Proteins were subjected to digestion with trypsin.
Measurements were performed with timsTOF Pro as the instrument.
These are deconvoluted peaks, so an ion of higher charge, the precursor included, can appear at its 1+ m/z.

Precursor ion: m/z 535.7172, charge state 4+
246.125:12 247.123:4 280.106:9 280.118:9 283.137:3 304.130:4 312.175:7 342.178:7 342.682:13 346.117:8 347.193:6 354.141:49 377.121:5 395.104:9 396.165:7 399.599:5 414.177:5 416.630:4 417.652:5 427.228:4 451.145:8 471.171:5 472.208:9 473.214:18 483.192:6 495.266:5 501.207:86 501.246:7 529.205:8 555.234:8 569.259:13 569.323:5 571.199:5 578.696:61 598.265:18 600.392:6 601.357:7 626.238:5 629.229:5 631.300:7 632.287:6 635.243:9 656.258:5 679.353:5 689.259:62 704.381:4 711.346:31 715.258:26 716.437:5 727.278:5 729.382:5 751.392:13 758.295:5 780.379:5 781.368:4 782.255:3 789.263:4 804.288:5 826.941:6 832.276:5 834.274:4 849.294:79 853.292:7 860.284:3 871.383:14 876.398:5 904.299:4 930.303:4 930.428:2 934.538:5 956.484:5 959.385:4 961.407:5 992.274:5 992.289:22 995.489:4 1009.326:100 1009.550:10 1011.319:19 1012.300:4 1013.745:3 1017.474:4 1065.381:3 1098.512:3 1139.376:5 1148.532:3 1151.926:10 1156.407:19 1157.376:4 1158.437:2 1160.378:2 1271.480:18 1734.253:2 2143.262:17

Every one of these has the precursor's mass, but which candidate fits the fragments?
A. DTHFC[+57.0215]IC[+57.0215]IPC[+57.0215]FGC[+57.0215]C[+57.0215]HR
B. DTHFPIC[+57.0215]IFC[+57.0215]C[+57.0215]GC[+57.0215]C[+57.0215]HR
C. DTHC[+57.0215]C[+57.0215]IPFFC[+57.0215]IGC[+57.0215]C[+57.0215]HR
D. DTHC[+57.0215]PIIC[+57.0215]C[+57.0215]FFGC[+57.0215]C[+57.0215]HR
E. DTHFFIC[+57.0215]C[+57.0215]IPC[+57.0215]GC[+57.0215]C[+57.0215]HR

Answer: B
Tally of matched b and y ions: 5 for A, 14 for B, 5 for C, 4 for D and 6 for E.

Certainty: confident
Fragment ions: [(312.175, "y2"), (472.208, "y3"), (689.259, "y5"), (849.294, "y6"), (1009.326, "y7"), (1156.407, "y8"), (578.696, "y8++"), (635.243, "y9++"), (715.258, "y10++"), (354.141, "b3"), (501.207, "b4"), (598.265, "b5"), (711.346, "b6"), (871.383, "b7"), (832.276, "y6-NH3"), (416.630, "y6-NH3++"), (992.289, "y7-NH3"), (1139.376, "y8-NH3"), (483.192, "b4-H2O"), (473.214, "a4")]